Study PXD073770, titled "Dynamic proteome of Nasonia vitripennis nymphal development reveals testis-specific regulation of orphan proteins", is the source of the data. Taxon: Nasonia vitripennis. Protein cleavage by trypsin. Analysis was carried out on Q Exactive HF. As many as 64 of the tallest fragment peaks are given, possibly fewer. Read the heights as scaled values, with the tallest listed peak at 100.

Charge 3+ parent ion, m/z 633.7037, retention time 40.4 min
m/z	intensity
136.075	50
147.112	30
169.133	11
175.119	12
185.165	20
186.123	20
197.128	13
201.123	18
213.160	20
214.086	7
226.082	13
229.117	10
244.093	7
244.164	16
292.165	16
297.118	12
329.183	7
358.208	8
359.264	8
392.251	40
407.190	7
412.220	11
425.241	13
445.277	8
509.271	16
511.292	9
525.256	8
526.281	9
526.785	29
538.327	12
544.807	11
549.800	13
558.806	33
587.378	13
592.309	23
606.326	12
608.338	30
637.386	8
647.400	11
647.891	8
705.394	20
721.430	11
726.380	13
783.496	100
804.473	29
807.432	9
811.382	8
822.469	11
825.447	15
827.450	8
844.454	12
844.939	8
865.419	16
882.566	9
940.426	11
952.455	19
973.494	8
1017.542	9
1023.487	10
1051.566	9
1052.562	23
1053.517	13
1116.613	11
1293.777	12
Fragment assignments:
ion	m/z
imm Y	136.08
y1	147.11
internal VP-CO	169.13
internal VI-CO	185.17
internal GK	186.12
internal VP	197.13
internal ID-CO	201.12
internal VI	213.16
internal ID	229.12
b2	292.17
y3	359.26
y7^2+	392.25
b3	407.19
internal DAKP	412.22
internal PVID	425.24
b9^2+	509.27
internal PVIDL	538.33
b10-H2O^2+	549.80
b10^2+	558.81
y5	587.38
b5	606.33
internal PEGKVP	608.34
y12^2+	647.40
y7	783.50
y15^2+	804.47
y8	882.57
b9	1017.54
b10	1116.61
y12	1293.78
Peptide: YKDAKPEGKVPVIDLVK [99%]
Modifications: none; Precursor error: +0.8 ppm; Organism: Nasonia vitripennis; Stretches of unproven order: Y1-K2, A4-K5, P6-K9, P11-V12, I13-D14, L15-V16